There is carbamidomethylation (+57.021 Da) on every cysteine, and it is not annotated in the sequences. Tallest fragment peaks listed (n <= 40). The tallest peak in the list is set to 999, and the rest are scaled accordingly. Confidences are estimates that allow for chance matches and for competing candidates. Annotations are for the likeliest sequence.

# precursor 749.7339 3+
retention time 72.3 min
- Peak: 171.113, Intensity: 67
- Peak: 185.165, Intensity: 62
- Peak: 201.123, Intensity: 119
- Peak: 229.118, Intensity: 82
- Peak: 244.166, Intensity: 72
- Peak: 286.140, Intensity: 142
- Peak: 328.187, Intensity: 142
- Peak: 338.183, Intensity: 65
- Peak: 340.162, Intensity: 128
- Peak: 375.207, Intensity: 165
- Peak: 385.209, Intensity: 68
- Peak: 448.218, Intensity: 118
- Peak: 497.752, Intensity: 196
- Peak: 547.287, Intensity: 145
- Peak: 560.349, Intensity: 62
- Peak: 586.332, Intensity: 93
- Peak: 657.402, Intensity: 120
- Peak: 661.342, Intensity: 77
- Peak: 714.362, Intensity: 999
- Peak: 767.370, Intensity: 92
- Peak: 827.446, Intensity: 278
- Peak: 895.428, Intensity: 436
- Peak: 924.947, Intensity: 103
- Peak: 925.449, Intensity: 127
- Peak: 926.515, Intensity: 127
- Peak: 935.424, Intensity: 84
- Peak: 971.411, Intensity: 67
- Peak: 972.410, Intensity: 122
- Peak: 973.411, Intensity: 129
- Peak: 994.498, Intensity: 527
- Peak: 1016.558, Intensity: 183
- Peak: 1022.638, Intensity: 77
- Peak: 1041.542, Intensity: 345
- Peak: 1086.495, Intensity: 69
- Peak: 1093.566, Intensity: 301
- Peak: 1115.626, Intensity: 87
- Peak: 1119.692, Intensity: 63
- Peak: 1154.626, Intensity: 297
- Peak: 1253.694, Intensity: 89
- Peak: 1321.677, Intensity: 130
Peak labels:
int(ID-CO) 201.123
int(ID) 229.118
int(VID) 328.187
b3 338.183
int(PNQ) 340.162
y3 375.207
b8^2 448.218
b9^2 497.752
b10^2 547.287
b12^2 661.342
y6 714.362
b7 767.370
y7 827.446
b8 895.428
y8 926.515
b9 994.498
y9 1041.542
b10 1093.566
y10 1154.626
y11 1253.694
b12 1321.677
Suggested sequence: THVLNSDQVVIDVLPNQPMK
Posterior probability: 0.98
Lower-ranked matches: none
Mass error: +3.1 ppm; Intensity explained: 73%; Backbone bonds with an ion: 10 of 19; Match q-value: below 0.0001; Observed mass: 2246.180 Da
Probable co-eluting peptide: SPSDPAHGSVPPPPLLIPAAATR/3 at m/z 750.08, with y6 586.332, b10 935.424, y10 1022.638, y11 1119.692

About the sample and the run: Sample organism: Cricetulus griseus. Conditions of this sample: strain: CHO-K1GS (non-antibody producing); material: cell pellet; medium: CD FortiCHO with 4 mM L-glutamine; treatment: cycloheximide before harvest; dose: 100 µg/ml for 5 min; time: 96 h (exponential phase). Proteins were subjected to digestion with trypsin. These are HCD spectra acquired on Orbitrap Eclipse.